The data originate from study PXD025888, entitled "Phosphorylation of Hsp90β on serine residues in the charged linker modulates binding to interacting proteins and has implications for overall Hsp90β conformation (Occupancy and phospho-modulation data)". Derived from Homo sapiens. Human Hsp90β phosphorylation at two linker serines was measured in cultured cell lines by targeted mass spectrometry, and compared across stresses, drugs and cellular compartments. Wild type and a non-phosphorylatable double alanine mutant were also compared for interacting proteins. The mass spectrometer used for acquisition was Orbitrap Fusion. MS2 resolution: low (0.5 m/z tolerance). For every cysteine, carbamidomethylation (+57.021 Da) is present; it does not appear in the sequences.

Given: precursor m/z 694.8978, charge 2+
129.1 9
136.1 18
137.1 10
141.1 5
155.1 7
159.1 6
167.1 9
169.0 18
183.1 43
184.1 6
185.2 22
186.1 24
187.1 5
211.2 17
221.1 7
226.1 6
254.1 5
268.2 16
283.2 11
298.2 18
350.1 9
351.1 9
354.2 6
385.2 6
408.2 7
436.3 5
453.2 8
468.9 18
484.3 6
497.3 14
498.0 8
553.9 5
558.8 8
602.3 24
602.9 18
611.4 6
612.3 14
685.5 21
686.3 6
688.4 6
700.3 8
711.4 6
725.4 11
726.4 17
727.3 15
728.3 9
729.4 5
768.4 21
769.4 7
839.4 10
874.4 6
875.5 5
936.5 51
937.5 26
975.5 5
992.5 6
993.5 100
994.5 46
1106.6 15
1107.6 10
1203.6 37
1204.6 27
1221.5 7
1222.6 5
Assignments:
  167.1 y(1)-H2O
  169.0 b(2)-NH3
  185.2 y(1)
  186.1 b(2)
  283.2 b(3)
  298.2 y(2)
  385.2 y(3)
  436.3 b(5)-NH3
  453.2 b(5)
  468.9 y(9)++
  484.3 y(4)
  497.3 y(10)++
  553.9 y(11)++
  602.3 y(12)++
  612.3 y(5)
  711.4 y(6)
  768.4 y(7)
  769.4 y(7) isotope
  839.4 y(8)
  936.5 y(9)
  937.5 y(9) isotope
  975.5 y(10)-H2O
  993.5 y(10)
  994.5 y(10) isotope
  1106.6 y(11)
  1107.6 y(11) isotope
  1203.6 y(12)
Top candidate: GQPLGPAGVQVSLR(+10)
How sure: secure
Also possible: none found
Modified residues: a heavy SILAC label on R14
Monoisotopic mass: 1387.7811 Da
Precursor error: -0.0 ppm
Intensity explained: 58%
Neutral mass: 1387.781 Da
Residues whose order the peaks leave open: G1-Q2